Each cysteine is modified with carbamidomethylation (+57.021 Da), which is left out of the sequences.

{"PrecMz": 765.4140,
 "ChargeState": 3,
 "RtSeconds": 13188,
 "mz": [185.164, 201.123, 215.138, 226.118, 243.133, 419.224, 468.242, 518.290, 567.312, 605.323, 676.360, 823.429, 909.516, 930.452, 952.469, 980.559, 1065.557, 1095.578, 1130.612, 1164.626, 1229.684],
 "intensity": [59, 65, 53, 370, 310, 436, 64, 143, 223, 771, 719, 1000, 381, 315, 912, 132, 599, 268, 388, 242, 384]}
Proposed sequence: MKVTNIGLSSVVIEFASVNASK - 90%
Mods: none
Formula: C101H172N26O32S
Calculated monoisotopic mass: 2293.2352 Da
Precursor mass error: -6.5 ppm
Explained intensity: 77%
Protein: Tetratricopeptide repeat protein (PP_1787, Q88LY9)
Position in protein: 1-22
Organism: Pseudomonas putida
Residues the ladder does not order: M1-V11, N19-K22
What each peak is: {"y8": 823.429, "y9": 952.469, "y6": 605.323, "y7": 676.360, "y10": 1065.557, "y4": 419.224, "b11": 1130.612, "b12": 1229.684, "internal IE": 243.133, "y11": 1164.626, "y5": 518.290, "internal VT": 201.123, "internal IE-28": 215.138}

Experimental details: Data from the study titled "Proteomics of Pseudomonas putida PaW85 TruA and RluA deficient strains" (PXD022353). Taxon: Pseudomonas putida KT2440. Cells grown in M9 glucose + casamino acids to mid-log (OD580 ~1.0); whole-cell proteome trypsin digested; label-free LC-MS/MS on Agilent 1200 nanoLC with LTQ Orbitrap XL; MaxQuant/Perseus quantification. Sample conditions: strain: PaW85 (KT2440 isogenic); material: whole cells; genotype: wild type; medium: M9 glucose + casamino acids; time: mid-log phase. For digestion, trypsin was used. Instrument used: LTQ Orbitrap XL.